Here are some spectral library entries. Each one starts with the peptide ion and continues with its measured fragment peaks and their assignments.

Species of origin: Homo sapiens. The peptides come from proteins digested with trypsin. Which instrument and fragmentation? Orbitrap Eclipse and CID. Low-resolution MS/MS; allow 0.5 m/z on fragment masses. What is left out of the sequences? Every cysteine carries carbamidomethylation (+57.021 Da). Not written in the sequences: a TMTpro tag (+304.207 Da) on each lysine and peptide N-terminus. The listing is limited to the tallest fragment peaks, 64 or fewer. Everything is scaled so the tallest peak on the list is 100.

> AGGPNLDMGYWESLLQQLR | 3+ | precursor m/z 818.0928
(416.23 16) = y3
(451.30 17)
(544.36 49) = y4
(559.39 22) = b9++ or a4
(564.41 17)
(640.68 27)
(641.44 9)
(657.42 39) = y5
(658.47 11) = y5 13C
(686.41 9)
(687.38 9)
(695.62 9)
(701.37 9) = b5
(703.44 14)
(704.46 19)
(705.46 20)
(734.04 44) = b11++
(752.70 10)
(761.62 12)
(768.64 11)
(770.48 22) = y6
(771.48 11) = y6 13C
(772.50 9)
(773.47 12)
(774.37 13)
(776.66 10)
(782.28 20)
(783.44 22)
(786.26 19)
(789.53 17) = b12-H2O++
(790.45 17)
(791.87 79)
(794.55 11)
(796.07 10)
(798.50 24) = b12++
(799.47 49)
(800.40 79)
(801.42 20)
(832.90 25) = b13-H2O++
(841.67 11)
(842.54 9)
(857.53 27) = y7
(878.57 9)
(879.67 11)
(889.34 67)
(889.99 38)
(898.67 18) = b14++
(922.54 19)
(924.91 9)
(929.46 11) = b7
(936.54 14)
(955.09 68) = b15++
(986.55 20) = y8
(993.71 9)
(1000.77 9)
(1001.87 16)
(1060.51 12) = b8
(1083.16 34) = b17++
(1117.55 13) = b9
(1139.74 100) = b18++
(1140.79 9)
(1172.60 14) = y9
(1280.69 29) = b10
(1281.72 10) = b10 13C
Confidence in the match: 0.99

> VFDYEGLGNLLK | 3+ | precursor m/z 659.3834
(450.32 3)
(451.32 37) = y1
(452.34 6) = y1 13C
(455.29 1)
(487.57 3)
(488.34 2)
(508.37 2)
(509.78 1)
(523.20 3)
(546.34 4)
(551.15 2)
(552.45 10)
(553.37 1)
(563.40 3)
(564.45 36) = y2
(565.39 7) = y2 13C
(566.24 3)
(574.43 2)
(584.69 1)
(588.52 2)
(593.43 4)
(598.44 6)
(599.37 4)
(601.97 19)
(602.99 4)
(609.12 2)
(622.42 1)
(623.32 2)
(626.66 2)
(631.61 3)
(637.95 2)
(641.32 8) = b9-H2O++
(642.32 2)
(645.79 3)
(647.70 3)
(650.42 2)
(677.39 4) = y3
(679.43 2)
(692.07 8)
(697.60 3)
(707.03 100) = b10++
(708.02 5)
(714.64 6)
(716.26 19)
(717.09 5)
(728.76 4)
(740.82 2)
(752.11 2)
(755.02 5)
(757.39 2)
(758.35 2)
(763.54 39) = b11++
(764.54 4)
(765.59 2)
(774.86 5)
(781.34 2)
(791.63 2)
(830.53 2)
(833.47 3)
(834.46 2)
(958.44 2) = b5
(979.51 3)
(1015.53 3) = b6
(1128.52 2)
Confidence in the match: 0.99

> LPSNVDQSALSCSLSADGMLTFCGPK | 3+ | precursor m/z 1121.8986
(418.30 55) = b1
(548.32 30) = y2
(564.13 15)
(599.83 25)
(605.36 62) = y3
(608.94 13) = b9++
(665.40 42) = b10++
(708.88 31) = b11++
(715.46 34) = y10++
(716.42 14)
(750.75 17) = y11++
(765.36 86) = y4
(766.34 19) = y4 13C
(777.93 20)
(780.00 12)
(787.13 14)
(794.50 42) = y12++
(815.46 32) = b5
(880.06 55) = b14-H2O++
(912.43 94) = y5
(913.50 26) = y5 13C
(914.56 13)
(923.27 18)
(932.53 16) = b15++
(950.07 12)
(959.06 28) = b16-H2O++
(1013.44 98) = y6
(1014.49 28) = y6 13C
(1015.59 12)
(1018.06 38) = y16++
(1058.48 35) = b7
(1059.60 19) = b7 13C
(1077.33 13)
(1145.44 16) = b8
(1167.14 13) = b20-H2O++
(1176.19 20) = b20++
(1216.61 28) = b9
(1217.62 31) = y20++
(1226.61 23) = b21++
(1257.56 25) = y8
(1258.59 13) = y8 13C
(1291.22 33) = b22-H2O++
(1329.61 100) = b10
(1330.62 38) = b10 13C
(1371.26 12) = b23-H2O++
(1380.27 20) = b23++
(1416.65 31) = b11
(1417.66 13) = b11 13C
(1428.66 13)
(1429.57 98) = y10
(1430.60 54) = y10 13C
(1431.60 14)
(1473.77 27) = y25++
(1500.63 28) = y11
(1501.61 16) = y11 13C
(1576.73 17) = b12
(1587.67 29) = y12
(1588.67 15) = y12 13C
(1604.41 14)
(1776.73 39) = b14
(1777.72 20) = b14 13C
(1863.82 15) = b15
(1934.73 33)
(1935.78 15)
Confidence in the match: 0.99

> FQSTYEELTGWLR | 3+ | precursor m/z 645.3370
(229.17 7)
(288.25 10) = y2
(366.76 4)
(375.70 4)
(385.26 4)
(451.30 16)
(452.32 5)
(457.38 17)
(466.05 6)
(474.24 19) = y3
(475.23 6) = y3 13C
(530.66 12) = b6++
(531.31 68) = y4
(532.33 29) = y4 13C
(533.30 6)
(569.35 23)
(574.32 4)
(580.39 6) = b2
(586.55 8) = b7-H2O++
(587.40 5)
(589.39 4)
(590.42 5)
(594.46 8)
(595.46 37) = b7++
(596.47 6)
(601.54 11)
(617.36 6)
(624.83 8)
(627.34 10)
(628.19 6)
(632.34 23) = y5
(633.47 19)
(634.34 4)
(636.42 5)
(651.96 18) = b8++
(692.91 17)
(693.83 7)
(701.62 5)
(702.52 100) = b9++
(703.43 15)
(722.03 51) = b10-H2O++
(722.91 8)
(730.98 5) = b10++
(733.39 4)
(745.41 9) = y6
(750.38 5) = b4-H2O
(768.41 11) = b4
(769.33 4) = b4 13C
(775.56 11)
(792.21 12)
(809.79 5)
(823.99 25) = b11++
(824.91 6)
(834.59 9)
(852.83 16)
(853.44 58)
(854.05 25)
(874.41 6) = y7
(880.64 28) = b12++
(881.52 7)
(931.42 9) = b5
(932.41 5) = b5 13C
(1003.42 7) = y8
(1189.43 5) = b7
Confidence in the match: 0.99